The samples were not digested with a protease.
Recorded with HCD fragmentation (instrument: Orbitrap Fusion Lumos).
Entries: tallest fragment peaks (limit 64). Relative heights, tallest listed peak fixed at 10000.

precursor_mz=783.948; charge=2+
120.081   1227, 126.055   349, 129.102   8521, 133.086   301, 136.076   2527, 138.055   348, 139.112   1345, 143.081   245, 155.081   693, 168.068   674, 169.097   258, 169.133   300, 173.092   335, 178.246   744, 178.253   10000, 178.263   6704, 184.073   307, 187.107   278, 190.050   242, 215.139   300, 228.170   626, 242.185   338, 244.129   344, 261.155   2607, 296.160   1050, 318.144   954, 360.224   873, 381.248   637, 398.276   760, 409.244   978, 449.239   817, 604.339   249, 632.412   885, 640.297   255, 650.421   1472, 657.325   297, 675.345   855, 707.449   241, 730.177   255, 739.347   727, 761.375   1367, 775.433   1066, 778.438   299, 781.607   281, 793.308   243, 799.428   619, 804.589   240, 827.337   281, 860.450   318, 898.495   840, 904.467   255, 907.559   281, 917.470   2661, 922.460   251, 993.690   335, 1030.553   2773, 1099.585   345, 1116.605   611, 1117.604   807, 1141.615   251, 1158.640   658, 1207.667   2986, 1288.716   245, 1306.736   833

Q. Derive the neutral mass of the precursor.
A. That works out to 1565.881 Da: (m/z − 1.00728) × 2.

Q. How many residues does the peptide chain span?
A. Peptide length = 15 residues.

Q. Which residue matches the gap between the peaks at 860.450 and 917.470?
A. The residue matching the gap of 57.020 is glycine (G), residue mass 57.021.

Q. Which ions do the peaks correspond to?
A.
mz,ion
261.155,y2
360.224,y3
761.375,y7
860.450,y8
917.470,y9
1030.553,y10
1158.640,y11
296.160,b3
409.244,b4
650.421,b6
707.449,b7
907.559,b9
1207.667,b12
604.339,b12++
1306.736,b13
244.129,y2-NH3
1141.615,y11-NH3
632.412,b6-H2O
1288.716,b13-H2O
381.248,a4
775.433,parent-NH3++
398.276,internal KLGV

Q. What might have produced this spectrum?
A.
* [Gln->pyro-Glu]-QIALKLGVTANDVKN, probability 0.99

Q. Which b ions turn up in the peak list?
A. b3, b4, b6, b7, b9, b12 and b13.

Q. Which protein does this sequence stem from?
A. Malate dehydrogenase, cytoplasmic (MDH1, P40925), residues 166 to 180.

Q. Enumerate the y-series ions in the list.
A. y2, y3, y7, y8, y9, y10 and y11.